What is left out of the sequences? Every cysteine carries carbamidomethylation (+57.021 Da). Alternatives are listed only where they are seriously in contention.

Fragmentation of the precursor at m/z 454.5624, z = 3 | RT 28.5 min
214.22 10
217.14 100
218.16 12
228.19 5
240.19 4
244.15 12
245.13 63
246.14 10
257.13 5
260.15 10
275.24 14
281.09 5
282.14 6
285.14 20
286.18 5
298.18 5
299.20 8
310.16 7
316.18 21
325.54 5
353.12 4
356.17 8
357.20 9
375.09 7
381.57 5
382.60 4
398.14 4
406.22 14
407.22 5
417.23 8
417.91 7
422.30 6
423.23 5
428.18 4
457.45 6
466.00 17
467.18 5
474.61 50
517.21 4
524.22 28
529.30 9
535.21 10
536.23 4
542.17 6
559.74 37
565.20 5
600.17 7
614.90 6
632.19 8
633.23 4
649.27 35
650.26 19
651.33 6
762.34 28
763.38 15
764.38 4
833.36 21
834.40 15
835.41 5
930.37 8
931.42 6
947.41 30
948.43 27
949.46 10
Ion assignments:
275.24  y2
406.22  y3
535.21  y4
649.27  y5
762.34  y6
381.57  y6^2+
833.36  y7
417.23  y7^2+
947.41  y8
474.61  y8^2+
524.22  y9^2+
559.74  y10^2+
245.13  b2
529.30  b5
600.17  b6
357.20  b7^2+
257.13  y2-H2O
517.21  y4-H2O
632.19  y5-NH3
930.37  y8-NH3
217.14  a2
407.22  y3 M+1
536.23  y4 M+1
633.23  y5-NH3 M+1
650.26  y5 M+1
763.38  y6 M+1
834.40  y7 M+1
931.42  y8-NH3 M+1
Putative peptide: DEAVNALNEMKK
ID confidence: 0.99
Competing matches: nothing close
PTMs: none; Elemental formula: C56H96N16O21S; Monoisotopic mass: 1360.6657 Da; Mass error: -0.2 ppm; Matched intensity: 66%; Bond coverage: 9 of 11; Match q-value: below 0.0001; Protein: Aldo-keto reductase IolS (iolS, P46336); Protein positions: 134-145; Protein's organism: Bacillus subtilis

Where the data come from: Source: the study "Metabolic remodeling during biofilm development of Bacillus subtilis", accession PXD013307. Sample species: Bacillus subtilis subsp. subtilis NCIB 3610 = ATCC 6051 = DSM 10. Time-resolved study of metabolic remodeling during pellicle biofilm development in Bacillus subtilis, combining metabolomics, transcriptomics and proteomics. Biofilm cells were sampled at time points from 8 to 32 hours of growth; these runs are proteomic analyses of late biofilm time points. Sample conditions: strain: NCIB 3610; material: pellicle biofilm cells; time: 32 h. Peptides were produced with trypsin as the protease. The fragmentation method was HCD. Fragment masses are of low resolution, good to about 0.5 m/z.